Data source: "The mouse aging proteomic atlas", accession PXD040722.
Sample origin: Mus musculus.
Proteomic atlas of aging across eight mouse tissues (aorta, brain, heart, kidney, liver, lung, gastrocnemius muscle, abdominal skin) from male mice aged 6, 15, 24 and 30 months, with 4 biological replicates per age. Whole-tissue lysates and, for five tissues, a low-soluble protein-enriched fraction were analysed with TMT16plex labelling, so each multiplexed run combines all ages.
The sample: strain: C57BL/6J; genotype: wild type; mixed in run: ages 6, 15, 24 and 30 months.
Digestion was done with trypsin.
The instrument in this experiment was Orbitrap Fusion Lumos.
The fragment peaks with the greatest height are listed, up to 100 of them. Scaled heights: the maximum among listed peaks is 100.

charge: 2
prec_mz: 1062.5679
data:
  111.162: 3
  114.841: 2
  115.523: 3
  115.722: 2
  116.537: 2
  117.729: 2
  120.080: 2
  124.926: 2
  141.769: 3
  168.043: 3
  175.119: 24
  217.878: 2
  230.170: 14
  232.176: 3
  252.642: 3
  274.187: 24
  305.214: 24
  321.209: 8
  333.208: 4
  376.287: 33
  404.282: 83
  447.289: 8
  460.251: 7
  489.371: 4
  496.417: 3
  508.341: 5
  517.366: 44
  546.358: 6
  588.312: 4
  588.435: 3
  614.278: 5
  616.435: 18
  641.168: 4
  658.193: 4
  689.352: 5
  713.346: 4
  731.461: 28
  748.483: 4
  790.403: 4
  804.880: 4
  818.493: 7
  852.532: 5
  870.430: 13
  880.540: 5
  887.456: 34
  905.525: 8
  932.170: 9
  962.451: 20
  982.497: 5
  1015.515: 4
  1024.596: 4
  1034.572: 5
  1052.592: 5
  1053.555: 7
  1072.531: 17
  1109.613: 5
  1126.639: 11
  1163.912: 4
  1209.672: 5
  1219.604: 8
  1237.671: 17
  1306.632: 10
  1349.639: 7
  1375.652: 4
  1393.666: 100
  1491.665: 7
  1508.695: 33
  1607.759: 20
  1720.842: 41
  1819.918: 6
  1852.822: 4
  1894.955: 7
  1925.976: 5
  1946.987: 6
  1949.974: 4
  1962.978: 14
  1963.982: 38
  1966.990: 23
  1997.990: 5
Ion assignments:
immonium F 120.08
y1 175.12
y2 274.19
cleaved tag 305.21
a1 376.29
b1 404.28
y4 460.25
a2 489.37
b2 517.37
y5 588.31
a3 588.44
int PTTQGE 614.28
b3 616.44
y6 689.35
b4 731.46
y7 790.40
b5 818.49
y8-NH3 870.43
y8 887.46
b6 905.53
y9 1015.52
a7 1024.60
b7-H2O 1034.57
b7 1052.59
prec-H2O++ 1053.56
y10 1072.53
b8 1109.61
a9 1209.67
y11 1219.60
b9 1237.67
y12 1306.63
y13-H2O 1375.65
y13 1393.67
y14-NH3 1491.67
y14 1508.70
y15 1607.76
y16 1720.84
Rank 1: [+304.2071]-VLVDSSFGQPTTQGEVR
Confidence: very high, 99%
Modified residues: a TMTpro tag on the N-terminus
Formula: C86[13C]7H151N23[15N]2O31
Theoretical neutral mass: 2123.1183 Da
Residues the ladder does not order: G14-E15